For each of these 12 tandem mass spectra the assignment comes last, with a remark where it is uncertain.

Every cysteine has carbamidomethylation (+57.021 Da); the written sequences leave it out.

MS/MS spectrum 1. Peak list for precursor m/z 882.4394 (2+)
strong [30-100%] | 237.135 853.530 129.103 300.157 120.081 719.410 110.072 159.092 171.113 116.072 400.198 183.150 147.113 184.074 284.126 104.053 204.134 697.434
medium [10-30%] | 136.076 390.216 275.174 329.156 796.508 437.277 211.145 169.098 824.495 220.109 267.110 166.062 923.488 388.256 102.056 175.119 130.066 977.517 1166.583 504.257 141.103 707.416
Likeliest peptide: KWVHEFMTSLNWGK isolated at M+1
Conf.: 0.65
Labelled peaks: 129.103 = y1-H2O; 120.081 = immonium F; 110.072 = immonium H; 159.092 = immonium W; 147.113 = y1; 104.053 = immonium M; 204.134 = y2; 390.216 = y3; 102.056 = immonium E; 504.257 = y4

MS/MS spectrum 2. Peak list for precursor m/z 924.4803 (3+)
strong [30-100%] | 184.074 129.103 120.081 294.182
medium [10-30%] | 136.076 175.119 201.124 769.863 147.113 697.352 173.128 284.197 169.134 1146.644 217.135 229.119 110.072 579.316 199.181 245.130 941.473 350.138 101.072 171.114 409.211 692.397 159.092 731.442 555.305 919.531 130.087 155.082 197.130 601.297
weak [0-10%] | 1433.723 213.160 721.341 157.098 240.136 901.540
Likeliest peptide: LSPPGTESKPFPVNDGDIVQLGIDFK isolated at M+1
Conf.: 0.90
Labelled peaks: 129.103 = y1-H2O; 120.081 = immonium F; 294.182 = y2; 201.124 = b2; 147.113 = y1; 173.128 = a2; 284.197 = LGI internal; 579.316 = y5; 101.072 = immonium Q; 409.211 = y3; 692.397 = y6; 919.531 = y8; 130.087 = y1-NH3; 1433.723 = y13

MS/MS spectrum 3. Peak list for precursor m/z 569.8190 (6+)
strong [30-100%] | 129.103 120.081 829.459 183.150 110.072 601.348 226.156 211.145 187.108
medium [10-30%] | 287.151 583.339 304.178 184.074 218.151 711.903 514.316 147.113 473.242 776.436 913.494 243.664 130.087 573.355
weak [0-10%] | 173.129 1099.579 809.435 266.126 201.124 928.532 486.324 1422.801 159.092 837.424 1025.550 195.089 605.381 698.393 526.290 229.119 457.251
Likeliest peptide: FRPLSLDVPKPLFDVAGHPIIWHCLTAIAK isolated at M+2
Conf.: 0.90
Labelled peaks: 129.103 = y1-H2O; 120.081 = immonium F; 829.459 = b7; 183.150 = PL-CO internal; 110.072 = immonium H; 601.348 = b5; 226.156 = PK internal; 211.145 = PL internal; 287.151 = b2-NH3; 583.339 = b5-H2O; 304.178 = b2; 218.151 = y2; 711.903 = y12²⁺; 514.316 = b4; 147.113 = y1; 473.242 = PLFD internal; 776.436 = y7; 913.494 = y8; 130.087 = y1-NH3; 573.355 = a5; 1099.579 = y9; 266.126 = AGH internal; 201.124 = y2-NH3; 928.532 = b8; 486.324 = a4; 1422.801 = y12; 159.092 = immonium W; 195.089 = GH internal; 698.393 = PKPLFD internal; 526.290 = PLSLD internal; 229.119 = LD internal; 457.251 = y8²⁺

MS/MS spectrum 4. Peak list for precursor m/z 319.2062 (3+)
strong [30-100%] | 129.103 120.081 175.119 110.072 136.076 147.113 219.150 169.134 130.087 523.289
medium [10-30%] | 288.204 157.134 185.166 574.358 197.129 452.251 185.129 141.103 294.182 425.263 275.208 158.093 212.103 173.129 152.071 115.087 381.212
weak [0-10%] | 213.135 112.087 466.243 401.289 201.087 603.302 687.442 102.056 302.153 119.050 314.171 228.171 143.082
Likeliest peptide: APVLAEVKK isolated at M+1
Conf.: 0.80
Labelled peaks: 129.103 = y1-H2O; 147.113 = y1; 130.087 = y1-NH3; 574.358 = y5; 141.103 = a2; 275.208 = y2; 687.442 = y6; 102.056 = immonium E

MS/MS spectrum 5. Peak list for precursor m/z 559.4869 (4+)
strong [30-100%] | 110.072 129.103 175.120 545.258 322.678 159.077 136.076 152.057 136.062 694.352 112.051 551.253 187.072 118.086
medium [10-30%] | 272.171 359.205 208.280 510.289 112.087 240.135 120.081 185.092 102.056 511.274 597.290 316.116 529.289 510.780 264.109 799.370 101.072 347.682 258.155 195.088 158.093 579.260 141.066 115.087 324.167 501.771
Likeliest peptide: DAEEKPEVHSGSATT(+79.97)SSHGEV isolated at M+1
Conf.: 0.15
Close rivals: DAEEKPEVHSGSATTS(+79.97)SHGEV isolated at M+1, 0.15; DAEEKPEVHSGSATTSS(+79.97)HGEV isolated at M+1, 0.10; DAEEKPEVHSGSAT(+79.97)TSSHGEV isolated at M+1, 0.10
Too few site-determining ions to place the modification firmly.
Labelled peaks under the best match: 110.072 = immonium H; 159.077 = a2; 551.253 = y12-H3PO4²⁺; 187.072 = b2; 118.086 = y1; 102.056 = immonium E; 316.116 = b3; 799.370 = y8-H3PO4; 324.167 = VHS internal

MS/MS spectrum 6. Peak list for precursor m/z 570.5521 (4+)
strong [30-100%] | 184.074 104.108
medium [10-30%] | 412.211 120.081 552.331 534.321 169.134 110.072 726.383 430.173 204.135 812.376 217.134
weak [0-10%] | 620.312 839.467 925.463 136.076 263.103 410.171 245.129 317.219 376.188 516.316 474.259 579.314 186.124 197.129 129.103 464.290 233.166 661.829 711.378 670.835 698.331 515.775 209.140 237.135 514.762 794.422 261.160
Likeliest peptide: YEHVTLREPNTVIFDFLGK isolated at M+1
Conf.: 0.99
Labelled peaks: 120.081 = immonium F; 110.072 = immonium H; 726.383 = y6; 430.173 = b3; 204.135 = y2; 620.312 = b10²⁺; 839.467 = y7; 136.076 = immonium Y; 410.171 = FDF internal; 317.219 = y3; 376.188 = IFD internal; 579.314 = y5; 186.124 = y2-H2O; 129.103 = y1-H2O; 464.290 = y4; 661.829 = b11-H2O²⁺; 670.835 = b11²⁺; 514.762 = b8²⁺

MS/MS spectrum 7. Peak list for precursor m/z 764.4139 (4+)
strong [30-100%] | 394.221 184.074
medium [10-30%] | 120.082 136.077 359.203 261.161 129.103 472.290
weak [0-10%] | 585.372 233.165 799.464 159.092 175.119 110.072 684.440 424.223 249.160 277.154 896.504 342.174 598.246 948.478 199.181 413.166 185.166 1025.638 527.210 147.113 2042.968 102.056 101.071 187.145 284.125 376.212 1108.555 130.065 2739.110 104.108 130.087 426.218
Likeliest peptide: FLYLQPGEENAPDSPIKELLDVLLPSR isolated at M+1
Conf.: 0.85
Labelled peaks: 120.082 = immonium F; 136.077 = immonium Y; 359.203 = y3; 261.161 = b2; 472.290 = y4; 585.372 = y5; 233.165 = a2; 799.464 = y7; 175.119 = y1; 684.440 = y6; 424.223 = b3; 896.504 = y16²⁺; 342.174 = y3-NH3; 598.246 = PGEENA internal; 948.478 = b8; 413.166 = PGEE internal; 1025.638 = y9; 527.210 = PGEEN internal; 102.056 = immonium E; 101.071 = immonium Q; 284.125 = PGE internal

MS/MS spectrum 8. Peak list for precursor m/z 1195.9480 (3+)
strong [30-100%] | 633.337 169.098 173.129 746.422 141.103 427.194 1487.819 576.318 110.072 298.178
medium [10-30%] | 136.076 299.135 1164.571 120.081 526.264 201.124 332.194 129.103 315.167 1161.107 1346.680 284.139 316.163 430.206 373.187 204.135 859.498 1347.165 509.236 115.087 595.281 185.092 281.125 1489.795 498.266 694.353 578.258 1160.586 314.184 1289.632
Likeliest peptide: SLPAPSNQVNWAGFYTLN(+0.98)HPSTTELILGPFQGK
Conf.: 0.65
Close rivals: SLPAPSNQVNWAGFYTLNHPSTTELILGPFQGK isolated at M+1, 0.10; SLPAPSNQVN(+0.98)WAGFYTLNHPSTTELILGPFQGK, 0.10
The 1 Da shift has two readings: isotope or deamidation.
Labelled peaks under the best match: 633.337 = y6; 169.098 = PA internal; 173.129 = a2; 746.422 = y7; 141.103 = PA-CO internal; 427.194 = PSNQ internal; 1487.819 = y14; 576.318 = y5; 110.072 = immonium H; 298.178 = b3; 136.076 = immonium Y; 299.135 = PSN internal; 120.081 = immonium F; 526.264 = PSNQV internal; 201.124 = b2; 332.194 = y3; 129.103 = y1-H2O; 315.167 = y3-NH3; 1161.107 = y21²⁺; 1346.680 = y24²⁺; 373.187 = PFQ internal; 204.135 = y2; 859.498 = y8; 595.281 = PAPSNQ internal; 185.092 = PS internal; 281.125 = PSN-H2O internal; 314.184 = y3-H2O

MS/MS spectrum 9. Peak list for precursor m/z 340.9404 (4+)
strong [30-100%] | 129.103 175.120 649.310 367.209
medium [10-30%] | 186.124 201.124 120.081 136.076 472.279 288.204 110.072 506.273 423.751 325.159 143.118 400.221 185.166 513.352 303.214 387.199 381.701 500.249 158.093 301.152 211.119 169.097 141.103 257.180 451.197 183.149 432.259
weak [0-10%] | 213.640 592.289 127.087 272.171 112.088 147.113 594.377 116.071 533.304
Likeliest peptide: GKDVVVLGCEKR isolated at M+1
Conf.: 0.99
Labelled peaks: 175.120 = y1; 649.310 = y5; 186.124 = b2; 325.159 = y5²⁺; 400.221 = b4; 303.214 = y2; 381.701 = y6²⁺; 158.093 = y1-NH3; 301.152 = b3; 169.097 = b2-NH3; 432.259 = y3; 592.289 = y4; 112.088 = immonium R-NH3

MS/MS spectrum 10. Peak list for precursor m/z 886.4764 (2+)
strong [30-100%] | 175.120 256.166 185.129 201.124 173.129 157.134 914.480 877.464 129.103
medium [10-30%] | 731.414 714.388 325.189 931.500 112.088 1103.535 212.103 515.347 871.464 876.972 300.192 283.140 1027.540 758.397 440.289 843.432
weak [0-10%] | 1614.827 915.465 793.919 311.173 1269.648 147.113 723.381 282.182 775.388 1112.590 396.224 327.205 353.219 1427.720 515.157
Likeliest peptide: ALAASANQIAESEAIRR isolated at M+1
Conf.: 0.90
Labelled peaks: 175.120 = y1; 256.166 = b3; 185.129 = b2; 157.134 = a2; 914.480 = y8-NH3; 877.464 = p-NH3²⁺; 731.414 = y6; 714.388 = y6-NH3; 931.500 = y8; 112.088 = immonium R-NH3; 515.347 = y4; 876.972 = p-H2O²⁺; 758.397 = y14²⁺; 843.432 = y7-NH3; 793.919 = y15²⁺; 1269.648 = y11-NH3; 396.224 = b5-H2O; 327.205 = b4; 1427.720 = y13-NH3

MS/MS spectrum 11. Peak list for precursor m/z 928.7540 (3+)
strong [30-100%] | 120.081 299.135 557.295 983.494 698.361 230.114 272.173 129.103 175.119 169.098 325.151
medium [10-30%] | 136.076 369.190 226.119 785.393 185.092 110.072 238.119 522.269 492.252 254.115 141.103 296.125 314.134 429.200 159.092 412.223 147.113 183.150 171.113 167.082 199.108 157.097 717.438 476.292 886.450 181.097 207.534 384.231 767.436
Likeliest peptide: WSLISEMPSEFAPS(+79.97)SAPTSPQSNPR isolated at M+1
Conf.: 0.35
Close rivals: WSLISEMPSEFAPSS(+79.97)APTSPQSNPR isolated at M+1, 0.20; WS(+79.97)LISEMPSEFAPSSAPTSPQSNPR isolated at M+1, 0.15; WSLIS(+79.97)EMPSEFAPSSAPTSPQSNPR isolated at M+1, 0.10
Too few site-determining ions to place the modification firmly.
Labelled peaks under the best match: 120.081 = immonium F; 299.135 = SNP internal; 983.494 = y9; 698.361 = y6; 272.173 = y2; 175.119 = y1; 369.190 = b3-H2O; 785.393 = y7; 492.252 = y9²⁺; 296.125 = PSE-H2O internal; 314.134 = PSE internal; 159.092 = immonium W; 886.450 = y8

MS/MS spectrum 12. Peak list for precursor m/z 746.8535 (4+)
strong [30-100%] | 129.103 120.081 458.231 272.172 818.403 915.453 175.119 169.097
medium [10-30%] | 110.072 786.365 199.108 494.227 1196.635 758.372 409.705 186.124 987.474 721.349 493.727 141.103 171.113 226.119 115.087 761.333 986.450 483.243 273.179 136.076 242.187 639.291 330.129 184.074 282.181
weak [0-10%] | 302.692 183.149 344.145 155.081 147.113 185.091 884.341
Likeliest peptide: GRGGAS(+79.97)GGGFPAMGQFSGKPALPPGTTSAER isolated at M+1
Conf.: 0.60
Labelled peaks: 120.081 = immonium F; 458.231 = y9²⁺; 818.403 = y8; 915.453 = y9; 175.119 = y1; 786.365 = b10-H3PO4; 1196.635 = y12; 409.705 = y8²⁺; 721.349 = y7; 639.291 = b9-H3PO4; 282.181 = PAL internal; 884.341 = b10

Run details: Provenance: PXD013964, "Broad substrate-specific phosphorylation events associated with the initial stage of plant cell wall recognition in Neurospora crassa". Sample source (organism): Neurospora crassa. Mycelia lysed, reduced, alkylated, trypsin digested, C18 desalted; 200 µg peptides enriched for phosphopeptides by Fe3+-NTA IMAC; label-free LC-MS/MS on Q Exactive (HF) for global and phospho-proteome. Digest: trypsin.